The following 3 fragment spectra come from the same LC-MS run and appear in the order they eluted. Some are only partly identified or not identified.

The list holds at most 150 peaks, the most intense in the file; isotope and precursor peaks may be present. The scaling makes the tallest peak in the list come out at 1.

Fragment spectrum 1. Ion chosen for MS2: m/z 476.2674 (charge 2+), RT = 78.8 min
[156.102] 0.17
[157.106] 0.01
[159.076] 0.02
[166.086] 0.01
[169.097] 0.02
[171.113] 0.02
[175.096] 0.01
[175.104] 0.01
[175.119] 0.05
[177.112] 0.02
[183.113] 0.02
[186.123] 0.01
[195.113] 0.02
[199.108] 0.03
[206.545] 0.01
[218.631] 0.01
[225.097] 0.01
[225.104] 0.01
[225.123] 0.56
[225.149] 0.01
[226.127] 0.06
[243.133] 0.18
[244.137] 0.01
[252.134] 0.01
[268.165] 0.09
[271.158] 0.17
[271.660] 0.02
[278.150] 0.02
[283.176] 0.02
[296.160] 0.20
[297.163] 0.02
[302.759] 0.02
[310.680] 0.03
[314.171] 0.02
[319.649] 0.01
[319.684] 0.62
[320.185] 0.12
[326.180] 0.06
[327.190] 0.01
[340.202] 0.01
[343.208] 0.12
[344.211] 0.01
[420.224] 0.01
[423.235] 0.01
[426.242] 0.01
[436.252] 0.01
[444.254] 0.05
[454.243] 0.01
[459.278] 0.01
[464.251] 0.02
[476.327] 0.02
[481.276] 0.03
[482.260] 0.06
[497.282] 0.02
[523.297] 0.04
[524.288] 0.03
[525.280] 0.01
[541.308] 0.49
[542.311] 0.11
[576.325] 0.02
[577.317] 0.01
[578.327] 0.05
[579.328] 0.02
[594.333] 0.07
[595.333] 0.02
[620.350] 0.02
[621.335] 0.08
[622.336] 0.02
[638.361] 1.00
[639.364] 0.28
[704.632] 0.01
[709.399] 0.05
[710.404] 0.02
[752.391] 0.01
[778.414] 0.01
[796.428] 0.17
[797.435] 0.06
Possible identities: unassigned

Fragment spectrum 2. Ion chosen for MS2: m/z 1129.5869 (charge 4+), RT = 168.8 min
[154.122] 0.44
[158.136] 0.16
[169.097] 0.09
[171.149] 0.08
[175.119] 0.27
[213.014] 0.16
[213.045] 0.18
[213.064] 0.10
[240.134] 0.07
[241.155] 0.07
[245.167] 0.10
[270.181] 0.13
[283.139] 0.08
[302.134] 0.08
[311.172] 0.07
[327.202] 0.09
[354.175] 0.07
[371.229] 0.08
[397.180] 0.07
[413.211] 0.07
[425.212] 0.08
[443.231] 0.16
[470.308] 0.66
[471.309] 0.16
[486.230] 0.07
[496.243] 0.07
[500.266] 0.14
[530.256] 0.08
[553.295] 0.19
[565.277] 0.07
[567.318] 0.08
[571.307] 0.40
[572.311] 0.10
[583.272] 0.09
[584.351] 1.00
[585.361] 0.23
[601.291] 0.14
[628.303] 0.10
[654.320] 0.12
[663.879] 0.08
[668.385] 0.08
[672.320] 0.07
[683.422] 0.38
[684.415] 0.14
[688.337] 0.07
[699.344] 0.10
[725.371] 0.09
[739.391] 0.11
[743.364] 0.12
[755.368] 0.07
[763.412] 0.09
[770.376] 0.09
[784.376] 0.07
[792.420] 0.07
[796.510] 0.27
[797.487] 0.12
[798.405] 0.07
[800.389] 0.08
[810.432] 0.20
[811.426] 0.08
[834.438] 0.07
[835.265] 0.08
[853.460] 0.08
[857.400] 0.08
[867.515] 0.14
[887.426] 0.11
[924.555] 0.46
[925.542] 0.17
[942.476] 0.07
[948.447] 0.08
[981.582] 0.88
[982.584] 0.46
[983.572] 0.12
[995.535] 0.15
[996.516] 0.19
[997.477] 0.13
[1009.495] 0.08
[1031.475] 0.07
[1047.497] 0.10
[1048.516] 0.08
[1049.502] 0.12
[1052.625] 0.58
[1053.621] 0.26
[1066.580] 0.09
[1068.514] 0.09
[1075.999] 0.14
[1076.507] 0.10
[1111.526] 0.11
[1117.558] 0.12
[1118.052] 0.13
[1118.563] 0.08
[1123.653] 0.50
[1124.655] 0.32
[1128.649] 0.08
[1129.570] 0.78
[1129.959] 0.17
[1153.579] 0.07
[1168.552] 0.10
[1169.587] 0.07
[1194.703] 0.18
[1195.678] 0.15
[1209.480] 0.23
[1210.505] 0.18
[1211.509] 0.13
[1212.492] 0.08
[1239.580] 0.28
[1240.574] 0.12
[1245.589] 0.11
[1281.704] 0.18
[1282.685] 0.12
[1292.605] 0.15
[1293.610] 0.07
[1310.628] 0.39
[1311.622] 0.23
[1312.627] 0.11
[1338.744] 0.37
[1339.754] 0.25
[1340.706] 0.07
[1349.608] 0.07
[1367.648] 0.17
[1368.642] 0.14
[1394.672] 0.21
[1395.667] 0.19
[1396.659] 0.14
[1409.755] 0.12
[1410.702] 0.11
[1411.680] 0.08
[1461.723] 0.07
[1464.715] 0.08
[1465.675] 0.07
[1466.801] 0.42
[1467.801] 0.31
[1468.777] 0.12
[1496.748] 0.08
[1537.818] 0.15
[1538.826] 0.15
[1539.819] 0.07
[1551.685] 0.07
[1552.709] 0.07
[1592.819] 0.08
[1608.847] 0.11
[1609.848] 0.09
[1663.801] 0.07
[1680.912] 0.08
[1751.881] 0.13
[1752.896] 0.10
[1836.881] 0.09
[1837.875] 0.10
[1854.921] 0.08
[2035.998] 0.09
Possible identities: no peptide assigned

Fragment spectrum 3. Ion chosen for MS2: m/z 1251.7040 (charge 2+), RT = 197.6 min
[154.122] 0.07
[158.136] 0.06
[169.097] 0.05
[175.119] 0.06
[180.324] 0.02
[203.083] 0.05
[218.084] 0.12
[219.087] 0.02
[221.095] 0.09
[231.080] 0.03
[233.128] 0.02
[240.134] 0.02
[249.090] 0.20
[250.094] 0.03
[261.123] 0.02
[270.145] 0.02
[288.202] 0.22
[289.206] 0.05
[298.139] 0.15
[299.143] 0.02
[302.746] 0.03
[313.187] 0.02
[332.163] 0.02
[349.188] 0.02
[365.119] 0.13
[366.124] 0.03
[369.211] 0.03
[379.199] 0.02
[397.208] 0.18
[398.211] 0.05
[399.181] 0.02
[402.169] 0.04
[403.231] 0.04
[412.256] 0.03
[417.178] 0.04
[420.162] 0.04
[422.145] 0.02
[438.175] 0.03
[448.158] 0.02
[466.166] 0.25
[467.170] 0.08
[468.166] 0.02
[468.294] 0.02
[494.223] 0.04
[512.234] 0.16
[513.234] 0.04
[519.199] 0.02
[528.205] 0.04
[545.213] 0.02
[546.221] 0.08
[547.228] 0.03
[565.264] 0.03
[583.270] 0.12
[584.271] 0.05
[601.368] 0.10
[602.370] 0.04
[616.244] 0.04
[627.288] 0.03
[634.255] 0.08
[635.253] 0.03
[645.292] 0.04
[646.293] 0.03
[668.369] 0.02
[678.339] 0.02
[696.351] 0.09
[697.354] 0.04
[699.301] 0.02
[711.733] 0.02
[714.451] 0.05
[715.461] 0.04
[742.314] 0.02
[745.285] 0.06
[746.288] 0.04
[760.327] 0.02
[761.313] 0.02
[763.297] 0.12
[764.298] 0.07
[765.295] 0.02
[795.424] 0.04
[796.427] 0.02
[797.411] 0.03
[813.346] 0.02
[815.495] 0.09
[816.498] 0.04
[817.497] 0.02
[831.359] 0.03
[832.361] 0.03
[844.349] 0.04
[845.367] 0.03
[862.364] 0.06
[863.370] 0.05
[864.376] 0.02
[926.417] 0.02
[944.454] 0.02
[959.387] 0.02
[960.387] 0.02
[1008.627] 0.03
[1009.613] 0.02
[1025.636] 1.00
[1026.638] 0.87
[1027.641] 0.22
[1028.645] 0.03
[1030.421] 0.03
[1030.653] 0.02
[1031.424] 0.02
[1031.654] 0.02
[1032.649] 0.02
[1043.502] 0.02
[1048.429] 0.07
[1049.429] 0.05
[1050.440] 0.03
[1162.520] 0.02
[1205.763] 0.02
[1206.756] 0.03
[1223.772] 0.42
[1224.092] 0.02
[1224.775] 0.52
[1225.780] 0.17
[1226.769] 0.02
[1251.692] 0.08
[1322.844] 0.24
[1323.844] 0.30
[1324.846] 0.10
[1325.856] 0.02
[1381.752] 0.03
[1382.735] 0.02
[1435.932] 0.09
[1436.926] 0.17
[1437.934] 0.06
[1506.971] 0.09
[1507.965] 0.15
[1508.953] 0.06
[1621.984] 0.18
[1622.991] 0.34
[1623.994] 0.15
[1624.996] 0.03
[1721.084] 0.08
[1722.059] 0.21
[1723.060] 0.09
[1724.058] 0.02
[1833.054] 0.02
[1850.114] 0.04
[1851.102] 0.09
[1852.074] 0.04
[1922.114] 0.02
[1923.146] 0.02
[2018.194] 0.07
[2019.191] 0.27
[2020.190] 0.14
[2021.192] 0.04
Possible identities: not identified

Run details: The sample originates from Chlamydomonas reinhardtii. The study maps in vivo protease substrates of the two metacaspases (type I and type II) of the green alga Chlamydomonas reinhardtii under standard conditions and salt stress. Wild type and each metacaspase mutant were differentially labelled at protein N-termini, mixed 1:1, and N-terminal peptides enriched, giving four mixed samples (two mutants by two conditions). The sample: material: cells; extract: N-terminal peptides enriched by strong cation exchange; mix: wild type (light label) and metacaspase mutant (heavy label). Cleavage enzyme: trypsin. The instrument was Q Exactive HF, and the fragmentation method was HCD.